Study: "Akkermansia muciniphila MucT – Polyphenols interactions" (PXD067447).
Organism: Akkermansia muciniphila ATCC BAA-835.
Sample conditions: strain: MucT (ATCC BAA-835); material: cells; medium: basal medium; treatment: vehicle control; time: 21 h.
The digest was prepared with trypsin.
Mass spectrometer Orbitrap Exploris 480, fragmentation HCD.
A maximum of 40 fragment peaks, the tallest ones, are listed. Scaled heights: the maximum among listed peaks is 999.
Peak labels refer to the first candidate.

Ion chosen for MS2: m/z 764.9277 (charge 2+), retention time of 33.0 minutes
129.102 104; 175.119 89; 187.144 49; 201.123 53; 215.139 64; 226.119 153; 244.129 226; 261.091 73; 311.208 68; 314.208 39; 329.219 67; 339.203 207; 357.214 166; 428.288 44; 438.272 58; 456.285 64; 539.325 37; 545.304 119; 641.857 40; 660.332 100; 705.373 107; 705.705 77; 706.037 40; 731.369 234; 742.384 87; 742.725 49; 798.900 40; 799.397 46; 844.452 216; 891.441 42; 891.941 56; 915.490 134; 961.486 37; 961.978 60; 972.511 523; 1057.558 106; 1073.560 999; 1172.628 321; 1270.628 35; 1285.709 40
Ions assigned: y1 +R at 175.119, y4 +ELQ at 545.304, y5 +D at 660.332, y6 +A at 731.369, y7 +L at 844.452, y8 +A at 915.490, y9 +G at 972.511, y10 +T at 1073.560, y11 +V at 1172.628, y12 +L at 1285.709, b3 +AAT at 244.129, b4 +L at 357.214, b5 +V at 456.285, b3-H2O at 226.119, b4-H2O at 339.203, b5-H2O at 438.272, b6-H2O at 539.325, a4 at 329.219, a5 at 428.288, int(TL-CO) at 187.144, int(VT) at 201.123, int(TL) at 215.139, int(TLV) at 314.208
Possible sequences: {"AATLVTGALADELQR": 0.90}
Mods: none; Molecular formula: C65H113N19O23; Theoretical neutral mass: 1527.8257 Da; Matched intensity: 79%; Bonds covered: 10 of 14; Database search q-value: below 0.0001; Source protein: Lipopolysaccharide-assembly (Amuc_0609, B2UPG9); Organism: Akkermansia muciniphila; Precursor neutral mass: 1527.841 Da; Residues whose order the peaks leave open: A1-T3, E12-Q14